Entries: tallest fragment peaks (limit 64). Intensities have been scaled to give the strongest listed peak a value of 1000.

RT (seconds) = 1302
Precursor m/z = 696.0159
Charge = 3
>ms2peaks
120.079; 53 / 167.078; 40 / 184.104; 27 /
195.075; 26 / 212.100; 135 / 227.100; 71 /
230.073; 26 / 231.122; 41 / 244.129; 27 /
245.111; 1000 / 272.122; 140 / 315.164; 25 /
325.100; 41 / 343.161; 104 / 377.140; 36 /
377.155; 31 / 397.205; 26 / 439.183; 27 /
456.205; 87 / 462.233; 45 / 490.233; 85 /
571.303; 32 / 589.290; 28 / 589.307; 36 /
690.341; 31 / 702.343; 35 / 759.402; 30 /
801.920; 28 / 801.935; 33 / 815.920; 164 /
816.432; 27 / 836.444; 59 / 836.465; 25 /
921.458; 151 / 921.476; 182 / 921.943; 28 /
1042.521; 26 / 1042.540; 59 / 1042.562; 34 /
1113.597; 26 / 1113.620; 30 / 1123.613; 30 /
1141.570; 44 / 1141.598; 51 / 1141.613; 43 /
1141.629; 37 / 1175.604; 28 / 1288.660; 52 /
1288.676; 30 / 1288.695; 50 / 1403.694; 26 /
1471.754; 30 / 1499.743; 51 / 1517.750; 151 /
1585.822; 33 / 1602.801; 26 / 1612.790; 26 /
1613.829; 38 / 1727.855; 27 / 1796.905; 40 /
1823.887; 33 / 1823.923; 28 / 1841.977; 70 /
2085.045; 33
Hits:
1. GDVAFVKHSTVFDNLPNPE - 99%
Molecular formula: C94H140N24O30; Protein match: Serotransferrin (TF, Q29443); Protein positions: 223-241; Species: Bos taurus; Precursor neutral mass: 2085.026 Da
Peak labels:
m/z 120.079: immonium F
m/z 184.104: internal-PN-CO
m/z 212.100: internal-PN
m/z 227.100: y2-H2O
m/z 230.073: internal-DN
m/z 244.129: a3
m/z 245.111: y2
m/z 272.122: b3
m/z 315.164: a4
m/z 343.161: b4
m/z 377.140: internal-FDN
m/z 439.183: y4-NH3
m/z 456.205: y4
m/z 462.233: b9-H2O(2+)
m/z 490.233: b5
m/z 571.303: b11(2+)
m/z 589.290: b6
m/z 690.341: p-NH3(3+)
m/z 702.343: b13(2+)
m/z 759.402: b14(2+)
m/z 815.920: b15(2+)
m/z 816.432: b15(2+) 13C
m/z 836.444: b8-H2O
m/z 921.458: b17(2+)
m/z 1042.540: b10
m/z 1113.597: a11
m/z 1123.613: b11-H2O
m/z 1141.598: b11
m/z 1288.676: b12
m/z 1403.694: b13
m/z 1499.743: b14-H2O
m/z 1517.750: b14
m/z 1612.790: b15-H2O
m/z 1613.829: b15-NH3
m/z 1727.855: b16
m/z 1796.905: y16-H2O
m/z 1823.923: b17-H2O
m/z 1841.977: b17

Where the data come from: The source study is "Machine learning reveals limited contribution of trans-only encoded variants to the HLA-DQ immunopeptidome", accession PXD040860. The sample originates from Homo sapiens. Sample details: run type: fraction series; strain: IHW09060; material: HLA-homozygous B lymphoblastoid cells; medium: RPMI with 15% fetal bovine serum and sodium pyruvate; extract: HLA-DQ-bound peptides (SPVL3 antibody affinity eluate); fraction: RP-HPLC fraction 22. Measurement was carried out with no protease digestion. Mass spectrometer: TripleTOF 5600.